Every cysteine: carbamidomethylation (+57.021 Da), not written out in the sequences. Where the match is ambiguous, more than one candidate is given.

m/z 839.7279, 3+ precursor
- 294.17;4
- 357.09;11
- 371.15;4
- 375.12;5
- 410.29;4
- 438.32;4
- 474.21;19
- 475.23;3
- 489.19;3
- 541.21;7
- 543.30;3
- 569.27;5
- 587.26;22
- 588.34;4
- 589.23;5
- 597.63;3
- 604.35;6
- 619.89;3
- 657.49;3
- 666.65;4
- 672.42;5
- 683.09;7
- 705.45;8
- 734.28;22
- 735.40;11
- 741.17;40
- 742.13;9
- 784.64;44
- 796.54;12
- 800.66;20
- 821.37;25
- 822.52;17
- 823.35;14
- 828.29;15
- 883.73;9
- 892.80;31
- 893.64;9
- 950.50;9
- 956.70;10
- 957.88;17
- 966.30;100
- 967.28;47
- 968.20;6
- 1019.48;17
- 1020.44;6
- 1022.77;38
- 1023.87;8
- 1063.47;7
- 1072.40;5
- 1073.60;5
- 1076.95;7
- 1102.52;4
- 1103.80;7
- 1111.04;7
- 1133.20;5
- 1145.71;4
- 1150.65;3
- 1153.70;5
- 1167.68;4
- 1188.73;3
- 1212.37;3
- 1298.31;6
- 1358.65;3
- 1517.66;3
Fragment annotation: 294.17 [y2 +FK], 1167.68 [y10], 741.17 [y13++ +PDT], 784.64 [y14++ +S], 892.80 [y16++ +DT], 966.30 [y17++ +F], 1022.77 [y18++ +L], 375.12 [b4], 474.21 [b5 +V], 587.26 [b6 +L], 734.28 [b7 +F], 950.50 [b9 +DT], 1150.65 [y10-NH3], 357.09 [b4-H2O], 569.27 [b6-H2O], 1019.48 [b10-H2O], 821.37 [a8], 883.73 [y16-H2O++ or y16-NH3++], 475.23 [b5 M+1], 588.34 [b6 M+1], 735.40 [b7 M+1], 1020.44 [b10-H2O M+1]
Assignment: [+27.9949]-SSGDVLFDTSPDTSNPDTFLVFK [0.30]
Precursor neutral mass: 2516.162 Da

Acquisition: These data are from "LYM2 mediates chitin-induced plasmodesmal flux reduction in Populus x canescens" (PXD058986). Sample source (organism): Populus tremula x Populus alba. Sample details: strain: INRA 717-1B4; material: leaf; extract: chitin bead affinity pull-down, SDS-PAGE gel slice in-gel tryptic digest. Proteins were digested with trypsin. The instrument used was LTQ Orbitrap Velos. Fragment masses are of low resolution, good to about 0.5 m/z.